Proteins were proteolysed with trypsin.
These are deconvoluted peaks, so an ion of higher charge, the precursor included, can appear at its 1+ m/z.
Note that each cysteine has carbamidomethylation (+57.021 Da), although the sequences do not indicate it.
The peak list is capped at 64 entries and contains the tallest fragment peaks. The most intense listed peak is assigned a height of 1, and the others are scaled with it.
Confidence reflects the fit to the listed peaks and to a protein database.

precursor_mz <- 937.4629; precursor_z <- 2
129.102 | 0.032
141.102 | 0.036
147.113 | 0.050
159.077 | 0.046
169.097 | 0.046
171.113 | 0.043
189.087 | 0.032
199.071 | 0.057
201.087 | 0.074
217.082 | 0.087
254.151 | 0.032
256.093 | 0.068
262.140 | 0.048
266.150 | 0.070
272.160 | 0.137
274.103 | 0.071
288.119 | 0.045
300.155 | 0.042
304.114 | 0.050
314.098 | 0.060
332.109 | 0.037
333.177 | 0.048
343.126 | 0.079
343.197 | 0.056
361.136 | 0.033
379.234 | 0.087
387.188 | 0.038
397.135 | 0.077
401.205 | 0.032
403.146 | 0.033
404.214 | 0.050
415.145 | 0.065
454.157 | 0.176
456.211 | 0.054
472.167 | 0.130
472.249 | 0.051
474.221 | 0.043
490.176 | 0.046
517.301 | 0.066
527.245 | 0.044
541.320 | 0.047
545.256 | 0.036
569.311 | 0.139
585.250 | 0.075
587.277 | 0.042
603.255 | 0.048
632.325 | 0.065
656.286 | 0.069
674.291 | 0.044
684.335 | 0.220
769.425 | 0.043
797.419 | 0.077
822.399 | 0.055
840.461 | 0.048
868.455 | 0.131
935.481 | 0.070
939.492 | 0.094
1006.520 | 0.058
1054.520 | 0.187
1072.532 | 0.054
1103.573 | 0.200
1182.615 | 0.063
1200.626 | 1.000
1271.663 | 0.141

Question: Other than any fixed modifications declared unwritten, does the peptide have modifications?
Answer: Yes, modified as follows: oxidation to kynurenine on W12.

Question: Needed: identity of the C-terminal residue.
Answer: Lysine, written K.

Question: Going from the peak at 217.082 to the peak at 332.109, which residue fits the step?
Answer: It works out to 115.027, which fits aspartate (D) (residue mass 115.027).

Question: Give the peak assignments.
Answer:
y1 +K 147.113
y2 +D 262.140
y3 +A 333.177
y4 +A 404.214
y5 +L 517.301
y6 +D 632.325
y7 +W[+3.9949] 822.399
y8 +L 935.481
y9 +A 1006.520
y10 +P 1103.573
y11 +P 1200.626
y12 +A 1271.663
b2 +ES 217.082
b3 +D 332.109
b5 +TG 490.176
y1-H2O 129.102
y4-NH3 387.188
y11-H2O 1182.615
b2-H2O 199.071
b3-H2O 314.098
b4-H2O 415.145
b5-H2O 472.167
b6-H2O 585.250
b7-H2O 656.286
a2 189.087
a3 304.114
AP-CO internal 141.102
TG internal 159.077
AP internal 169.097
GL internal 171.113
TGL-H2O internal 254.151
DTG-H2O internal 256.093
APP internal 266.150
TGL internal 272.160
DTG internal 274.103
DLA internal 300.155
TGLA internal 343.197
SDTG internal 361.136
LAPP internal 379.234
PPALW[+3.9949] internal 569.311
PPALW[+3.9949]D internal 684.335

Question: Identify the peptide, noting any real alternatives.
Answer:
1) ESDTGLAPPALW[+3.9949]DLAADK [90%]

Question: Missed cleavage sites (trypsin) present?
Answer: None present.

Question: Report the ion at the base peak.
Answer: The peak at m/z 1200.626 is the ion y11, which here means the last 11 residues (PPALWDLAADK), charge 1+.